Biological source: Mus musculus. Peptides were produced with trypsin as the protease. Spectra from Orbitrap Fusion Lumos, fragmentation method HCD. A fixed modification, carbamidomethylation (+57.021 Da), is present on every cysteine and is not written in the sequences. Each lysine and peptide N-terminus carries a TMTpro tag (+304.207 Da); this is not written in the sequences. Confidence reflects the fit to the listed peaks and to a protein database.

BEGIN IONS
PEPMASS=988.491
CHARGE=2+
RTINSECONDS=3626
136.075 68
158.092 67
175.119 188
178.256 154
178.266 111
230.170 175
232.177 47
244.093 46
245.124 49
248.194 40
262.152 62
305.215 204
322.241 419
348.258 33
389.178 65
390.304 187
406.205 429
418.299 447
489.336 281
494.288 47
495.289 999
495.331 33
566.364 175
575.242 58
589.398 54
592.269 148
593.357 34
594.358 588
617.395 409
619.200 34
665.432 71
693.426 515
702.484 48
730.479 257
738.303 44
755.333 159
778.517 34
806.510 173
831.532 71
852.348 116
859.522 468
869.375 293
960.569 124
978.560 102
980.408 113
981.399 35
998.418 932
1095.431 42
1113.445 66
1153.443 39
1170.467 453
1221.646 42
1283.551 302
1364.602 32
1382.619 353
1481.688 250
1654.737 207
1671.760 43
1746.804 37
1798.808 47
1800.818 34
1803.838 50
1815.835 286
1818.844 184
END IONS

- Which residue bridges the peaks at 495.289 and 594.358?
  The gap is 99.069, which matches valine (V), residue mass 99.068.

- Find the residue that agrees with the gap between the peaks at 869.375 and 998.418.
  That is a gap of 129.043, so it matches glutamate (E) (residue mass 129.043).

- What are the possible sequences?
  W(+3.99)VVIGDENYGEGSSR
Estimated confidence: probable
Other contenders: none found

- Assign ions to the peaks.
  y1 +R = 175.12, y2 +S = 262.15, y4 +GS = 406.21, y6 +GE = 592.27, y7 +Y = 755.33, y8 +N = 869.38, y9 +E = 998.42, y10 +D = 1113.45, y11 +G = 1170.47, y12 +I = 1283.55, y13 +V = 1382.62, y14 +V = 1481.69, b1 +W(+3.99) = 495.29, b2 +V = 594.36, b3 +V = 693.43, b4 +I = 806.51, b6 +GD = 978.56, b8 +EN = 1221.65, y1-NH3 = 158.09, y2-NH3 = 245.12, y4-NH3 = 389.18, y6-NH3 = 575.24, y7-NH3 = 738.30, y8-NH3 = 852.35, y9-H2O = 980.41, y9-NH3 = 981.40, y10-H2O = 1095.43, y11-NH3 = 1153.44, y13-H2O = 1364.60, a2 = 566.36, a3 = 665.43, a4 = 778.52, internal EN = 244.09, immonium Y = 136.08, whole tag = 305.22

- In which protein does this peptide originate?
  Aconitate hydratase, mitochondrial (Aco2, Q99KI0), residues 657 to 671.